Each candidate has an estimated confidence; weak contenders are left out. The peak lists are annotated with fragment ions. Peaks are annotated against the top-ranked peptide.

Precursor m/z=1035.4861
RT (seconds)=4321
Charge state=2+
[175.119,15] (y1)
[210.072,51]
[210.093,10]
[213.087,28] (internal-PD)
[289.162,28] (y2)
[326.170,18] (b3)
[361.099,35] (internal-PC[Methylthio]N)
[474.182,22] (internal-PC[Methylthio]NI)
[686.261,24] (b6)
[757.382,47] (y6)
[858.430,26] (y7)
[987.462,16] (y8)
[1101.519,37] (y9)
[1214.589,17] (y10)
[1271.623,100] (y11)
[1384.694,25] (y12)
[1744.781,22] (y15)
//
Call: IPDPC[Methylthio]NIGLNETPEIENR
ID confidence: 99%
Elemental formula: C86H140N24O31S2
Theoretical neutral mass: 2068.9558 Da
Precursor mass error: +0.9 ppm
Share of listed intensity explained: 88%
Cleavages seen: 10 of 17
Protein match: ATP synthase subunit d, mitochondrial (atp-5, Q17763)
Organism: Caenorhabditis elegans
Measured neutral mass: 2068.958 Da
Stretches of unproven order: I1-D3, P4-N6, P13-E16

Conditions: Species in the dataset: Caenorhabditis elegans and Homo sapiens. Sample conditions: material: whole worms; genotype: HA::PAQR-2 (endogenous tag); extract: anti-HA immunoprecipitate; method: Q Exactive HF, HCD. Digestion: trypsin. The method of fragmentation was HCD.